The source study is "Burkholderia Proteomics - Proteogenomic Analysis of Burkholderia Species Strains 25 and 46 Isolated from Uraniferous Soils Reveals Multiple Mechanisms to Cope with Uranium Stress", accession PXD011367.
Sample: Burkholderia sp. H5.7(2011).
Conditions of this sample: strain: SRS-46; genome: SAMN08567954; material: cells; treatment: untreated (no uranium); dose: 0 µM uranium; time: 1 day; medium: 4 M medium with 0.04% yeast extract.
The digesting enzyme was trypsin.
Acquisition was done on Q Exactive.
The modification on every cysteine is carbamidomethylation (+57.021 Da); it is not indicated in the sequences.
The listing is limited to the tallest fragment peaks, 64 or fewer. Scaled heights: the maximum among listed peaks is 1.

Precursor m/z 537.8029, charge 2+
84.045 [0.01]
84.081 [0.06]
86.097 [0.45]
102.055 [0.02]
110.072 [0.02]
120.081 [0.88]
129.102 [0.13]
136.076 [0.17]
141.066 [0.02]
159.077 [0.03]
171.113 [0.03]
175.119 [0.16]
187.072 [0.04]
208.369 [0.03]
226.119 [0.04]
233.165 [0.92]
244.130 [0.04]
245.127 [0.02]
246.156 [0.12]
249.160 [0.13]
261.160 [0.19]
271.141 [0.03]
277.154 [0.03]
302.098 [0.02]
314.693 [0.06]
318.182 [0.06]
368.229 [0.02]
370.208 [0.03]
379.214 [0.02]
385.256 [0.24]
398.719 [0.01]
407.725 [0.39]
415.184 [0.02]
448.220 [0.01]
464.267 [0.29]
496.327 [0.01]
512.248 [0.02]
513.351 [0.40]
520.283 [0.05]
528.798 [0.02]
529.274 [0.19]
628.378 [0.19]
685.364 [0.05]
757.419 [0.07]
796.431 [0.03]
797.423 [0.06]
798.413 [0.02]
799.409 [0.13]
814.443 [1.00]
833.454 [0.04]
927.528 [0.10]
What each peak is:
- Imm-E-H2O, 84.045
- Imm-K-NH3, 84.081
- Imm-L/I, 86.097
- Imm-E, 102.055
- Imm-F, 120.081
- GE-CO internal, 159.077
- LG internal, 171.113
- y1+, 175.119
- GE internal, 187.072
- a2+, 233.165
- DK internal, 244.130
- b2+, 261.160
- GED internal, 302.098
- y5++, 314.693
- b3+, 318.182
- y3-NH3+, 368.229
- y6-H2O++, 370.208
- y6++, 379.214
- y3+, 385.256
- y7-H2O++, 398.719
- y7++, 407.725
- LGED internal, 415.184
- y8++, 464.267
- y4-NH3+, 496.327
- y4+, 513.351
- p-H2O++, 528.798
- y5+, 628.378
- y6+, 757.419
- y7-H2O+, 796.431
- y7-NH3+, 797.423
- y7+, 814.443
- y8+, 927.528
Candidate: FLGEDKPLR (99%)
Elemental formula: C49H79N13O14
Mass error: +4.0 ppm
Cleavages seen: 7 of 8
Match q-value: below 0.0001
Order taken from the database: P7-L8
Further peaks fit a co-eluting peptide: YLNGVPADAR [z=2] - y2+ 246.156, b2+ 277.154, b4+ 448.220, y5+ 529.274, y7+ 685.364, y8+ 799.409